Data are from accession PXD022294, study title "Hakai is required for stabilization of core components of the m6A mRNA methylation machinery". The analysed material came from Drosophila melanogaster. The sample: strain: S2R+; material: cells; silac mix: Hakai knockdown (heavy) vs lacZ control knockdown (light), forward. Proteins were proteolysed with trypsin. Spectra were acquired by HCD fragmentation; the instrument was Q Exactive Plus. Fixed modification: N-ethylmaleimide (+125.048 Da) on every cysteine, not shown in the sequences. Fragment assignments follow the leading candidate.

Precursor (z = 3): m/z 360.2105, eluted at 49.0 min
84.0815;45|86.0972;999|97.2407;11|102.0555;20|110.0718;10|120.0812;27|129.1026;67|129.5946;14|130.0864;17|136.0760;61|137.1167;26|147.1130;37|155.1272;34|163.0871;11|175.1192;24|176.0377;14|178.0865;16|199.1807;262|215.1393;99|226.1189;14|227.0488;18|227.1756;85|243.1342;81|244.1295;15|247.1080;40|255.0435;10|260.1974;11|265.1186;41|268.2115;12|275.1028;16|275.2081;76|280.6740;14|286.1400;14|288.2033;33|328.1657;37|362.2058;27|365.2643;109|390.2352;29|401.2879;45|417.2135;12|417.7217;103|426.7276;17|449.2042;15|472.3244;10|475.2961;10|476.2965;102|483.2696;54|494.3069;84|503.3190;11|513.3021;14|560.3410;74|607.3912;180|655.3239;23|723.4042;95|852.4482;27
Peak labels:
m/z 147.1130: y1 +K
m/z 275.2081: y2 +K
m/z 390.2352: y3 +D
m/z 503.3190: y4 +L
m/z 560.3410: y5 +G
m/z 280.6740: y5 2+
m/z 723.4042: y6 +Y
m/z 362.2058: y6 2+
m/z 852.4482: y7 +E
m/z 426.7276: y7 2+
m/z 483.2696: y8 2+ +L
m/z 227.1756: b2 +LL
m/z 129.1026: y1-H2O
m/z 130.0864: y1-NH3
m/z 129.5946: y2-NH3 2+
m/z 417.7217: y7-H2O 2+
m/z 199.1807: a2
m/z 215.1393: int. LE-CO
m/z 243.1342: int. LE
m/z 244.1295: int. DK
m/z 286.1400: int. GLD
m/z 449.2042: int. YGLD
m/z 84.0815: Imm-K-NH3
m/z 86.0972: Imm-L/I
m/z 102.0555: Imm-E
m/z 136.0760: Imm-Y
Hits:
- LLEYGLDKK	99%
Elemental formula: C50H83N11O15
Share of listed intensity explained: 70%
Backbone bonds with an ion: 8 of 8
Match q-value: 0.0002
Residues the ladder does not order: none